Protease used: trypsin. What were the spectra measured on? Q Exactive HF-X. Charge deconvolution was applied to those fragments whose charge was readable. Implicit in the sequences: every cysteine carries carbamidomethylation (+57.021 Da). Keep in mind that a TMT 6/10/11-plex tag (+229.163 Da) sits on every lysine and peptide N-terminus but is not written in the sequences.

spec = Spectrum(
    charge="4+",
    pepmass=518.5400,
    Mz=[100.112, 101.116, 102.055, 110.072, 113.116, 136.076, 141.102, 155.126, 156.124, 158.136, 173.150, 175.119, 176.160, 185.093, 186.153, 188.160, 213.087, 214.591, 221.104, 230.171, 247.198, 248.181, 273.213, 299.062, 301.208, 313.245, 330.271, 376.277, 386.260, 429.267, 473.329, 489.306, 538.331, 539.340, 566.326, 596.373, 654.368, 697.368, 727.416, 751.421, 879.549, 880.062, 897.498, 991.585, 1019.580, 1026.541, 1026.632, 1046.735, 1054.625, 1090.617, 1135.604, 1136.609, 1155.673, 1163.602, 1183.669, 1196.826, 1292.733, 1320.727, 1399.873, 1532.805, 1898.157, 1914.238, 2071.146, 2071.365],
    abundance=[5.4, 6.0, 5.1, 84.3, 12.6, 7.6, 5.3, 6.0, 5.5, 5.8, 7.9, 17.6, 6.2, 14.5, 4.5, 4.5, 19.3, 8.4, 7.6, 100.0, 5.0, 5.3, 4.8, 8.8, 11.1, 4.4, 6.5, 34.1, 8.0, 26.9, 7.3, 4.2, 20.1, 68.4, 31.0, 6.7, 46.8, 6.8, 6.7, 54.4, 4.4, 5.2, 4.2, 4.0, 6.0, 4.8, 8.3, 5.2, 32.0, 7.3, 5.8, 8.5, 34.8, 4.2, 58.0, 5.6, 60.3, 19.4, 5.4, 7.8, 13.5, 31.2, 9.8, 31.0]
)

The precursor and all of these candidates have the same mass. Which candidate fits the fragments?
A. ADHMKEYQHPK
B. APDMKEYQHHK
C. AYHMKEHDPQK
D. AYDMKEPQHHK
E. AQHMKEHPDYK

E fits best. Counting the matched b and y ions gives 3 for A, 2 for B, 2 for C, 2 for D and 12 for E.

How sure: very strong, 99%
Explained peaks: 376.277 [y1 +K], 539.340 [y2 +Y], 654.368 [y3 +D], 751.421 [y4 +P], 301.208 [b1 +A], 429.267 [b2 +Q], 566.326 [b3 +H], 697.368 [b4 +M], 1054.625 [b5 +K], 1183.669 [b6 +E], 1320.727 [b7 +H], 1532.805 [b9 +PD], 273.213 [a1], 538.331 [a3], 1026.632 [a5], 1155.673 [a6], 1292.733 [a7], 2071.146 [precursor], 185.093 [int. PD-CO], 213.087 [int. PD], 489.306 [int. MK], 102.055 [immonium E], 110.072 [immonium H], 136.076 [immonium Y], 230.171 [whole tag]